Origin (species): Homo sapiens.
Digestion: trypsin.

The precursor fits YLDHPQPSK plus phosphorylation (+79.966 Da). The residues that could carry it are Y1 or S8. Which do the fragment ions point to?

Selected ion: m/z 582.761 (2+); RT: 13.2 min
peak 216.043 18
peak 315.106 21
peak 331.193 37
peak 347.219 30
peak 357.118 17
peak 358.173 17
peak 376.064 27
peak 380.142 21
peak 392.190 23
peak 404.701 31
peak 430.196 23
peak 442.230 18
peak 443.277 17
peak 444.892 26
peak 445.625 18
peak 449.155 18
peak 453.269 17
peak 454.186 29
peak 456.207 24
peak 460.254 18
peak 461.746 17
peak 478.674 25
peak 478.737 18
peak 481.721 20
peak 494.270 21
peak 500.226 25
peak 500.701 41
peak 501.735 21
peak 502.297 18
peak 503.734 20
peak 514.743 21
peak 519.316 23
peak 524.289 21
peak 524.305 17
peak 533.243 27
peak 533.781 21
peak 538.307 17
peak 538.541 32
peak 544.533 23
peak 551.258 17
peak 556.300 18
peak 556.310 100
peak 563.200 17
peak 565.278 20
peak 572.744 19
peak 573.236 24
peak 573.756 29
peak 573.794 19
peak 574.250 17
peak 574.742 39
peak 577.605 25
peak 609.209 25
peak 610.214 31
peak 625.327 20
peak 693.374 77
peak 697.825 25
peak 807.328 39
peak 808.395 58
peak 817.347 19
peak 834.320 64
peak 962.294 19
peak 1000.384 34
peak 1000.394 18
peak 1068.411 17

What is seen for y5 at 556.310, y6 at 693.374 and b6 at 834.320 fits Y1 and does not fit S8. The peptide is Y[Phospho]LDHPQPSK; the site is Y1.

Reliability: secure
Annotated peaks:
* 216.043 = a1
* 331.193 = y3
* 357.118 = b2
* 404.701 = y7(2+)
* 442.230 = y4-NH3
* 500.701 = b8-H2O(2+)
* 556.310 = y5
* 573.756 = precursor-H2O(2+)
* 574.250 = precursor-NH3(2+)
* 609.209 = b4
* 693.374 = y6
* 808.395 = y7
* 834.320 = b6
* 1000.394 = b8-H2O